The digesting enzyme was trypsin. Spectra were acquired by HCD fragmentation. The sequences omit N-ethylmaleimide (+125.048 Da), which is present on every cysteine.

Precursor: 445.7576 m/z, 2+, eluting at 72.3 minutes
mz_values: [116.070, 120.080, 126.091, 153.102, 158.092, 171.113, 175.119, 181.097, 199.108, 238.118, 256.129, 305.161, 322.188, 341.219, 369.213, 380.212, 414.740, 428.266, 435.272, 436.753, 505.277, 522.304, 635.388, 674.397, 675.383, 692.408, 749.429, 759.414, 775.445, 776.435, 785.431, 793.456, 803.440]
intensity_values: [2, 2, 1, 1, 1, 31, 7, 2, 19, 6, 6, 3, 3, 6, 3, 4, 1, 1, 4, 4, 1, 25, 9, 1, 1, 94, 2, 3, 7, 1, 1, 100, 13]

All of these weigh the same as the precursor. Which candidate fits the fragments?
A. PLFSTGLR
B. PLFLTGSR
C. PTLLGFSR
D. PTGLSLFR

Choice D (PTGLSLFR). For the b and y ions, the match counts are 2 for A, 2 for B, 4 for C and 10 for D.

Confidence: almost certain, 99%
Peaks accounted for:
y1: 175.119
y2: 322.188
y3: 435.272
y4: 522.304
y5: 635.388
y6: 692.408
y7: 793.456
b2: 199.108
b3: 256.129
b4: 369.213
y1-NH3: 158.092
y2-NH3: 305.161
y4-NH3: 505.277
y6-H2O: 674.397
y6-NH3: 675.383
y7-H2O: 775.445
y7-NH3: 776.435
b2-H2O: 181.097
b3-H2O: 238.118
a2: 171.113
a4: 341.219
parent-H2O²⁺: 436.753
imm(F): 120.080